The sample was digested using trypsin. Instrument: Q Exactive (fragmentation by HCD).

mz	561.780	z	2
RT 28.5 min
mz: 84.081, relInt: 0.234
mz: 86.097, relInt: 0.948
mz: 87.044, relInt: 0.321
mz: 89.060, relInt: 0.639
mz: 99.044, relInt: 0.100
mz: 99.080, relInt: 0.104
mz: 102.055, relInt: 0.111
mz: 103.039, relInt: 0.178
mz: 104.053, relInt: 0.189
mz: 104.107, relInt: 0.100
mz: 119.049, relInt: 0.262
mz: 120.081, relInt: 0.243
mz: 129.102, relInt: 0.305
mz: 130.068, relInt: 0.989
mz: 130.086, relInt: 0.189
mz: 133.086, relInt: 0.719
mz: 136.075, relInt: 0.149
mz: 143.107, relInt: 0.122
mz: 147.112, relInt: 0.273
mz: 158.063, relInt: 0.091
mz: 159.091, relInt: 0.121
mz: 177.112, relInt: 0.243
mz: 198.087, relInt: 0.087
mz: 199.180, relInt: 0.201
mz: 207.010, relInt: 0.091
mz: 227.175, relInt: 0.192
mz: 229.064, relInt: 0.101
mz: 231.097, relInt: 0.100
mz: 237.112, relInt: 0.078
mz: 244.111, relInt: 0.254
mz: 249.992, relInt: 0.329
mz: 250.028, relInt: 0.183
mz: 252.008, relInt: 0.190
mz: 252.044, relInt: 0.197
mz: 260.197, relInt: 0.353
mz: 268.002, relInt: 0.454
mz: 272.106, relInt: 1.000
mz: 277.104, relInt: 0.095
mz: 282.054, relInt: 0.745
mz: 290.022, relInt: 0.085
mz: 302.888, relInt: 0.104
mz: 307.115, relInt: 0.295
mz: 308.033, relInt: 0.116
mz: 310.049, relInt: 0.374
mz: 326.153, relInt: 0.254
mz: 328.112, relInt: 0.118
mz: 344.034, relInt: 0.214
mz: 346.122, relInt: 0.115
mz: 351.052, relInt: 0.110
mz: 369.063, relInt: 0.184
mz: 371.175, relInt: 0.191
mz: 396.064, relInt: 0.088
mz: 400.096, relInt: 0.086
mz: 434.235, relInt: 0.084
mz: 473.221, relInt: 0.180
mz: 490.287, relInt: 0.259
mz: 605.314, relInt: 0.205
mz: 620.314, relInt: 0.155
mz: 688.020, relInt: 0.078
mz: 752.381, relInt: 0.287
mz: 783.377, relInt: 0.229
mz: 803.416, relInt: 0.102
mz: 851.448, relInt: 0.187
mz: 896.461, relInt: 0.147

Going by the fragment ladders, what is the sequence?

The precursor ion (m/z 561.780, charge 2+) has a neutral mass of 1121.545 Da.

The y-ion series, read from the C-terminus, with a start of 19.018 (water plus a proton):
y1 147.112: +128.094 = K
y2 260.197: +113.085 = L/I
y4 490.287: +230.090 = maybe E + T, or M + V; order not shown
y5 605.314: +115.027 = D
y6 752.381: +147.067 = F
y7 851.448: +99.067 = V
How far from the last y ion to MH+? 271.10 = an unassigned stretch

b series, read from the N-terminus, starting from a proton (1.007):
b1 158.063: +157.056 = M with the terminal +26.02
b2 272.106: +114.043 = N
b3 371.175: +99.069 = V

Together the steps give (+26.02)-MNVFD[230.090 Da]LK, with each open stretch written as its mass. Read L as L or I.

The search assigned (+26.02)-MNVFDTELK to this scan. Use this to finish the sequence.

230.090: TE, 230.090 by calculation
Its calculated mass is 1121.543 Da, and the precursor gives 1121.545.

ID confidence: fairly confident, 90%
Assigned peaks:
272.11 → b2
130.07 → a1
86.10 → immonium L/I
260.20 → y2
129.10 → y1-H2O
752.38 → y6
147.11 → y1
490.29 → y4
244.11 → a2
120.08 → immonium F
84.08 → immonium K-NH3
605.31 → y5
371.18 → b3
104.05 → immonium M
130.09 → y1-NH3
851.45 → y7
328.11 → int. DTE-H2O
346.12 → int. DTE
102.06 → immonium E
158.06 → b1